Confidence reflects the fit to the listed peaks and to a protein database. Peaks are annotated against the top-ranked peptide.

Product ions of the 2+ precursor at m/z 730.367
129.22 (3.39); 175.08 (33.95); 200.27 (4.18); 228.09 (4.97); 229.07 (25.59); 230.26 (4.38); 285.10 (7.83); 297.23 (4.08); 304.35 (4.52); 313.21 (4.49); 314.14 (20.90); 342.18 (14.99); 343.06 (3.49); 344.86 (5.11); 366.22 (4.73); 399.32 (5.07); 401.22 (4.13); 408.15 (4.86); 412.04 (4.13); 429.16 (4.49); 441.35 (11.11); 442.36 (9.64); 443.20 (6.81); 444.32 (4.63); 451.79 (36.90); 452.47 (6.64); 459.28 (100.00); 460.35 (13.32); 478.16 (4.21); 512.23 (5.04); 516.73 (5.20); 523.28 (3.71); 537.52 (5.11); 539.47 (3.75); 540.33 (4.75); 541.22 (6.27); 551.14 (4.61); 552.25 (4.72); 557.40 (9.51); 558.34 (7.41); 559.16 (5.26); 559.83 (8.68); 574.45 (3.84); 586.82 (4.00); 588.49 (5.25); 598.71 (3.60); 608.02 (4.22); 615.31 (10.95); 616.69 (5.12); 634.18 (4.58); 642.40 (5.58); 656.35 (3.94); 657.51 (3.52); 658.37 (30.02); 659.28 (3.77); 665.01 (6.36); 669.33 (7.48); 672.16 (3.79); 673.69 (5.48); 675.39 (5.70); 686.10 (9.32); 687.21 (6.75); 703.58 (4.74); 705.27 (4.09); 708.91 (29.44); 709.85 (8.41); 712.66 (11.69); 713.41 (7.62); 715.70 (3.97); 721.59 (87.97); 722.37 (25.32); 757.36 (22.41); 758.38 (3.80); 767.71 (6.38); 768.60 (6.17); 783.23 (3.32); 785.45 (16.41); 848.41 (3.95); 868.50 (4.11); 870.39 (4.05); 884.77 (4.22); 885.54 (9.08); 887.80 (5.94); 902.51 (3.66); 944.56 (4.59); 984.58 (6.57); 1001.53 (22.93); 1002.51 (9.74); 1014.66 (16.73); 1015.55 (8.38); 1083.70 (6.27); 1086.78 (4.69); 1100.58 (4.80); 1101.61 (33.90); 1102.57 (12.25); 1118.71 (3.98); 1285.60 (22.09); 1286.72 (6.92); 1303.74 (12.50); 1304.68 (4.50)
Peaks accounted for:
175.08  y1
229.07  b3
313.21  y2-H2O
314.14  a4
342.18  b4
401.22  a5
429.16  b5
441.35  y3-H2O
451.79  y7++
459.28  y3
460.35  y3 iso1
540.33  b6-H2O
541.22  b6-NH3
559.83  y9++
574.45  y4
658.37  y5-NH3
659.28  y5-NH3 iso1
669.33  b7-NH3
675.39  y5
721.59  precursor-H2O++
757.36  y6-NH3 or a8
785.45  b8
868.50  b9-H2O
885.54  y7-NH3
902.51  y7
1001.53  b10
1002.51  b10 iso1
1100.58  y9-H2O
1101.61  y9-NH3 or a11
1285.60  b12
1286.72  b12 iso1
Top hit: GGNISEQVTDQRR
Chance of being right: 99%
Mods: none | Molecular formula: C57H98N22O23 | Calculated monoisotopic mass: 1458.7175 Da | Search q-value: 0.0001 | Residues whose order the peaks leave open: G1-N3, Q7-V8, Q11-R12

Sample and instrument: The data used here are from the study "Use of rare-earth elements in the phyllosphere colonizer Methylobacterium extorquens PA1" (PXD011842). Species of origin: Methylorubrum extorquens PA1. Conditions of this sample: strain: PA1; material: bacterial cells; setting: in planta (Arabidopsis thaliana phyllosphere). Proteins were proteolysed with trypsin. Fragment spectra were generated by HCD and measured on Orbitrap Fusion. Low-resolution MS/MS; allow 0.5 m/z on fragment masses.